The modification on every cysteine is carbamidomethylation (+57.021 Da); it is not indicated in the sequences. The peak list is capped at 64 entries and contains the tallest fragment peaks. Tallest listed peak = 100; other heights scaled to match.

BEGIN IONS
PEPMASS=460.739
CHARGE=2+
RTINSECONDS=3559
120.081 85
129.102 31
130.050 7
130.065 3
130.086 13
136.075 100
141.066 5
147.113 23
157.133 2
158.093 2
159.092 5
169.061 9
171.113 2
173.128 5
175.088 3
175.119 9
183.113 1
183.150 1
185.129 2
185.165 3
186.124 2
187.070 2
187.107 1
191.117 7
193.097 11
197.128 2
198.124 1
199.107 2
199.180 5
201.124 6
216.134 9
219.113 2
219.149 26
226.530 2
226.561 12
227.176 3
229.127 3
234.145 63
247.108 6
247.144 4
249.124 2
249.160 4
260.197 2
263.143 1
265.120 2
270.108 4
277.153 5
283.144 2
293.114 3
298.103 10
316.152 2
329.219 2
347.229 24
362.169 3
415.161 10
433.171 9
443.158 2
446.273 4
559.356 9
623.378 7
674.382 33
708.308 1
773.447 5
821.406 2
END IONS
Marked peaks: 147.113 y1, 234.145 y2, 347.229 y3, 623.378 y5, 169.061 b2, 298.103 b3, 129.102 y1-H2O, 130.086 y1-NH3, 216.134 y2-H2O, 329.219 y3-H2O, 443.158 b4-H2O, 141.066 a2, 270.108 a3, 173.128 int. IS-CO, 183.113 int. IS-H2O, 187.070 int. GE, 199.180 int. LI-CO, 201.124 int. IS, 227.176 int. LI, 249.160 int. YL-CO, 265.120 int. EY-CO, 277.153 int. YL, 293.114 int. EY, 136.075 imm(Y)
Peptide call: [Gln->pyro-Glu]-QGEYLISK
How sure: 98%
Elemental formula: C42H65N9O14; Calculated mass: 919.4651 Da; Intensity explained: 53%; Bonds covered: 5 of 7; From protein: Peptidase family protein (Ferpe_1936, H9UEP2); Position in protein: 159-166; Organism: Fervidobacterium pennivorans; Measured neutral mass: 919.463 Da; Residues the ladder does not order: Q1-G2, Y4-L5
Likely co-fragmented peptide: FVDLSIAR [z=2] - 175.119 y1, 247.144 b2, 362.169 b3, 446.273 y4, 559.356 y5, 674.382 y6, 773.447 y7

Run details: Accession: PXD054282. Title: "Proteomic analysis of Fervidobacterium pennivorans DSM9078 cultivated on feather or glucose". Sample organism: Fervidobacterium pennivorans DSM 9078. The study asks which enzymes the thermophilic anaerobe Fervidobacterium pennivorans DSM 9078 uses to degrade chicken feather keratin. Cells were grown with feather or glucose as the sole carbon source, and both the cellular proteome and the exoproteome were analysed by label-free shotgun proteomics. Recorded for this sample: strain: DSM 9078; genome: CP003260. Peptides were produced with trypsin as the protease. Note that the instrument was Orbitrap Exploris 480.